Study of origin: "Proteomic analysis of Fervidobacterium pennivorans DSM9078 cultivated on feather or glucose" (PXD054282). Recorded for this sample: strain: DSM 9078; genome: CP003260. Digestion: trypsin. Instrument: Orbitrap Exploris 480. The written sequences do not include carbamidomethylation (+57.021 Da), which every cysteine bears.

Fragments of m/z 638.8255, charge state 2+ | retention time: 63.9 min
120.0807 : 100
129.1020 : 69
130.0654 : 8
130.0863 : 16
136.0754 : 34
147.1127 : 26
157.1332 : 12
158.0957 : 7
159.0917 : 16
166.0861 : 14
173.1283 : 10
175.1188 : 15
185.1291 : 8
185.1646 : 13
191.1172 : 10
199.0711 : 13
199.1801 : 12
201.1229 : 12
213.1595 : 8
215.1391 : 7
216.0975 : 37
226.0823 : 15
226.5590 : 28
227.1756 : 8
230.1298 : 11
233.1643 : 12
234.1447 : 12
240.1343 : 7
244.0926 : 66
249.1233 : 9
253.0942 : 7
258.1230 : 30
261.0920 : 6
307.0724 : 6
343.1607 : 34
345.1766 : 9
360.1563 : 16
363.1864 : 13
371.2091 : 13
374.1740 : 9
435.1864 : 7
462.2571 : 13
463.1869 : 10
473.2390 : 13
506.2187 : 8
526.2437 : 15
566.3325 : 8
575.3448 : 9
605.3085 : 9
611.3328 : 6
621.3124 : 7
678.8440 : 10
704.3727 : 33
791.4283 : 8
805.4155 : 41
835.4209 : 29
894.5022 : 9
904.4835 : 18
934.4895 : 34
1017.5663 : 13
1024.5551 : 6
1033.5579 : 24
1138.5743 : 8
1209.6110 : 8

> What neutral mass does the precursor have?
1275.636 Da, which is the difference m/z − 1.00728 multiplied by 2.

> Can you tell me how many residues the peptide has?
Residue count: 11.

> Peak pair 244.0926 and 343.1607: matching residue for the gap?
Between the peaks lies a gap of 99.0681, matching valine (V), for which the residue mass is 99.0684.

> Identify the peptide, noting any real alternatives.
NEVVMEIVESK, almost certain

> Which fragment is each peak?
| m/z | ion |
|---|---|
| 129.1020 | y1-H2O |
| 244.0926 | b2 |
| 216.0975 | a2 |
| 343.1607 | b3 |
| 934.4895 | y8 |
| 835.4209 | y7 |
| 147.1127 | y1 |
| 1033.5579 | y9 |
| 130.0863 | y1-NH3 |
| 360.1563 | internal VME |
| 226.0823 | b2-H2O |
| 363.1864 | y3 |
| 462.2571 | y4 |
| 473.2390 | internal VMEI |
| 234.1447 | y2 |
| 575.3448 | y5 |
| 345.1766 | y3-H2O |
| 374.1740 | internal MEI |

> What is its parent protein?
Trigger factor (Ferpe_1386, H9UD67), residues 411 to 421.

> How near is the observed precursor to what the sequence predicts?
The deviation from the calculated m/z of 638.8263 is -1.3 ppm.

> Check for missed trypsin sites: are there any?
Zero missed sites.

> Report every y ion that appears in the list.
y1, y2, y3, y4, y5, y7, y8 and y9.